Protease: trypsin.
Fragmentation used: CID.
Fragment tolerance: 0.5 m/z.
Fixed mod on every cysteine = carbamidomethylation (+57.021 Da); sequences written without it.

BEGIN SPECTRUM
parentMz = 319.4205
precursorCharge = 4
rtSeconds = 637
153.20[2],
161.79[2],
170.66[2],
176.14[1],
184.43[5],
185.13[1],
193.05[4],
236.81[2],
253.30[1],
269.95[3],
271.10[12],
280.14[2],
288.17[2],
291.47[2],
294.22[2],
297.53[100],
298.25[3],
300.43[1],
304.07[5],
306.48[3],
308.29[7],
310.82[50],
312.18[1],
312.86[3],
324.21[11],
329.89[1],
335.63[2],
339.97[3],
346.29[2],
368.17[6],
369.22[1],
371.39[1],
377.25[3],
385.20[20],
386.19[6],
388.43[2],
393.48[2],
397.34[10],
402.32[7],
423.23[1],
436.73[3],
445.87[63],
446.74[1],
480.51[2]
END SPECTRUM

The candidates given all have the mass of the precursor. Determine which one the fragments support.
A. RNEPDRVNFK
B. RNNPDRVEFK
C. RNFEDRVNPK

B: RNNPDRVEFK. Match counts for b and y ions: 5 for A, 11 for B and 4 for C.

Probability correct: 0.98
Peak assignments: y2 = 294.22, y6++ = 397.34, y7++ = 445.87, y7+++ = 297.53, b2 = 271.10, b3 = 385.20, b3 iso1 = 386.19